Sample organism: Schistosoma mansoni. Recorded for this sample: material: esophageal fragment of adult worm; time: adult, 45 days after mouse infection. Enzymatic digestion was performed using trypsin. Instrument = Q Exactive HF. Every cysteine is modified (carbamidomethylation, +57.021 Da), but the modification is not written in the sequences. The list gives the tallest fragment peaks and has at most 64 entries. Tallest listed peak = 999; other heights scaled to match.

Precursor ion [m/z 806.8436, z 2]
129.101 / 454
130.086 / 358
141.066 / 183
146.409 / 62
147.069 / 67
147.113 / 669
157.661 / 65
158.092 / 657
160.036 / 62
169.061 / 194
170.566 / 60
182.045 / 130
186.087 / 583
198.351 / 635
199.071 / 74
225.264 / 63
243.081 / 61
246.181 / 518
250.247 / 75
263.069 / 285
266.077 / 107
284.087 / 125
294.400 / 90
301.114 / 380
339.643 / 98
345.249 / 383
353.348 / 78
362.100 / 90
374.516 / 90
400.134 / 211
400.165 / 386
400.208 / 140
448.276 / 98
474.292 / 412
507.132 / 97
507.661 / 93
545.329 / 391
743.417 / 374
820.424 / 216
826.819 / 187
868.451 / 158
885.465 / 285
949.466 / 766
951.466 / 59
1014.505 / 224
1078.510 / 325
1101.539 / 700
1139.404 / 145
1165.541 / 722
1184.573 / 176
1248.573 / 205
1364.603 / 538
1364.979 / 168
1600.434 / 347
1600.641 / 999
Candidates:
#1 NADM[Oxidation]SEEM[Oxidation]QAEVVK (high, 99%)
Mods: oxidation on M4 and oxidation on M8; Precursor mass error: -1.9 ppm; Explained intensity: 60%; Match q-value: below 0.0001; Neutral mass: 1611.673 Da; Residues whose order the peaks leave open: N1-A2, M8-Q9
Peak annotations:
y1-H2O 129.101
y1-NH3 130.086
y1 147.113
a2 158.092
b2-NH3 169.061
b2 186.087
y2 246.181
int DM[Oxidation] 263.069
b3-NH3 284.087
b3 301.114
y3 345.249
y4 474.292
y5 545.329
y7 820.424
y8-CH4SO 885.465
y8 949.466
y9-CH4SO 1014.505
y9 1078.510
y10-CH4SO 1101.539
b10 1139.404
y10 1165.541
y11-CH4SO 1248.573